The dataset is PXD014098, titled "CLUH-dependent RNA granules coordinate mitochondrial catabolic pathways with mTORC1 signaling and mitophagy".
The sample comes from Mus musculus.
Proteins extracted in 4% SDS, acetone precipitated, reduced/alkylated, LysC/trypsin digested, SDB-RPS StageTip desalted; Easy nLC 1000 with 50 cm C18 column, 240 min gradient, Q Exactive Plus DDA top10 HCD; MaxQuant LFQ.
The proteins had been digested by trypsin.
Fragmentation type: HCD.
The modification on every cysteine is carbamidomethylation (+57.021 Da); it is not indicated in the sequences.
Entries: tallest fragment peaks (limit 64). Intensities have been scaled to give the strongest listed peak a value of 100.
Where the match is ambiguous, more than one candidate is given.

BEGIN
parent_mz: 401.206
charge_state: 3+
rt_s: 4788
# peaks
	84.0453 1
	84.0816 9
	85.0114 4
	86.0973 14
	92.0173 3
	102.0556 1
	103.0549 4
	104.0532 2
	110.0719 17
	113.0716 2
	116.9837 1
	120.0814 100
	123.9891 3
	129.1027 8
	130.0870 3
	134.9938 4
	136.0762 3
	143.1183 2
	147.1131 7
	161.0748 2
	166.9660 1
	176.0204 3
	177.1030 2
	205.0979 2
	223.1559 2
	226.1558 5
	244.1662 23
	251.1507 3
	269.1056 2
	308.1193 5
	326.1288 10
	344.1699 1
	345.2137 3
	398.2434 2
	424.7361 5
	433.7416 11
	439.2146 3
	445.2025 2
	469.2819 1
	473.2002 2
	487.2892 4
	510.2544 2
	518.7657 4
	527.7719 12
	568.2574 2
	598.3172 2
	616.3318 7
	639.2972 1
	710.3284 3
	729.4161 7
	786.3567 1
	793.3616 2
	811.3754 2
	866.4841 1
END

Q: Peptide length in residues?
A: Residue count: 11.

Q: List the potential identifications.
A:
  FGMHLQ[Deamidated]AATPK (0.99)

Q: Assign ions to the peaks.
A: imm F = 120.0814 | y2 = 244.1662 | imm H = 110.0719 | imm L/I = 86.0973 | y10^2 = 527.7719 | y8^2 = 433.7416 | int GMH = 326.1288 | imm K-NH3 = 84.0816 | y1-H2O = 129.1027 | y7 = 729.4161 | y1 = 147.1131 | y6 = 616.3318 | y2-H2O = 226.1558 | y8-H2O^2 = 424.7361 | y5 = 487.2892 | y10-H2O^2 = 518.7657 | int HL = 251.1507 | int GMHL = 439.2146 | y3 = 345.2137 | y1-NH3 = 130.0870 | y6-H2O = 598.3172 | imm M = 104.0532 | int MH = 269.1056 | a4 = 445.2025 | b4 = 473.2002 | y4-H2O = 398.2434 | b2 = 205.0979 | a2 = 177.1030 | int HL-CO = 223.1559 | b7 = 786.3567 | y5-H2O = 469.2819